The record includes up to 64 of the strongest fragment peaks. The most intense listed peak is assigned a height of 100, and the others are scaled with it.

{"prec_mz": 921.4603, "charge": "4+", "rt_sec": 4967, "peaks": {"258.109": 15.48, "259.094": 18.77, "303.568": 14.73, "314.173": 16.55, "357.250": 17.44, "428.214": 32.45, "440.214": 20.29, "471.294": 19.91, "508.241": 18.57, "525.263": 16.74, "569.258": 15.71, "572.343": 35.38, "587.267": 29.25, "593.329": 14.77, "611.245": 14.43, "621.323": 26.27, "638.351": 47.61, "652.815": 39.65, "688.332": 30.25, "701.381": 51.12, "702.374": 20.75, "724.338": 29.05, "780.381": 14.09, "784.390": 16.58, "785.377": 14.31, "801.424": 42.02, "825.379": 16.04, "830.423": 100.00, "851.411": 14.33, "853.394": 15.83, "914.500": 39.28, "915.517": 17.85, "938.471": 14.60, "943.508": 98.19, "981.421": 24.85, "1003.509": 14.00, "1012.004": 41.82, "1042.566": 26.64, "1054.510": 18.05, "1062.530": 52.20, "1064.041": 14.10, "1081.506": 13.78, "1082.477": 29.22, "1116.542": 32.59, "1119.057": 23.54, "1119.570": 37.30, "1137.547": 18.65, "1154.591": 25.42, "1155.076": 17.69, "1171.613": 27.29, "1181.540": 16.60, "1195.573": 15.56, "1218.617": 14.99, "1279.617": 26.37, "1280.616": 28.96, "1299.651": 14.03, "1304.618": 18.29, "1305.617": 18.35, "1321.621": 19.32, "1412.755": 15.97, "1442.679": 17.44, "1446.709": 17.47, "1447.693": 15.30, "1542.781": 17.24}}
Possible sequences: {"VVDNPIYLSDMGAALTGAESHELQEVLEETNIPK": 0.99}
Elemental formula: C160H256N40O57S | Calculated monoisotopic mass: 3681.8084 Da | Mass error: +1.0 ppm | Backbone bonds with an ion: 22 of 33 | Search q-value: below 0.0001 | Protein match: Lon protease homolog, mitochondrial (LONP1, Q59HJ6) | Order not shown by the fragments: V1-D3, S9-D10, G17-E22, L23-Q24, I32-K34
Peak annotations: internal QE (258.109), internal EE (259.094), b3 (314.173), y3 (357.250), b4 (428.214), internal DNPI (440.214), y4 (471.294), b5-NH3 (508.241), b5 (525.263), y5 (572.343), b6-NH3 (621.323), b6 (638.351), y6 (701.381), b7-NH3 (784.390), b7 (801.424), y7 (830.423), b8 (914.500), y8 (943.508), y18-NH3++ (1003.509), y18++ (1012.004), y9 (1042.566), y19++ (1062.530), b10 (1116.542), y20++ (1119.057), y21++ (1154.591), y10 (1171.613), y23++ (1218.617), b12 (1304.618), b12 isotope (1305.617), y12 (1412.755), b14 (1446.709), b15-NH3 (1542.781)

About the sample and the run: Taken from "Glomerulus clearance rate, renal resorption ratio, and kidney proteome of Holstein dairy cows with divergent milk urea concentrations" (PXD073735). organism=Bos taurus. Sample conditions: strain: German Holstein; material: kidney cortex and medulla; medium: total mixed ration, 15% crude protein. enzyme=trypsin. Run on Q Exactive HF.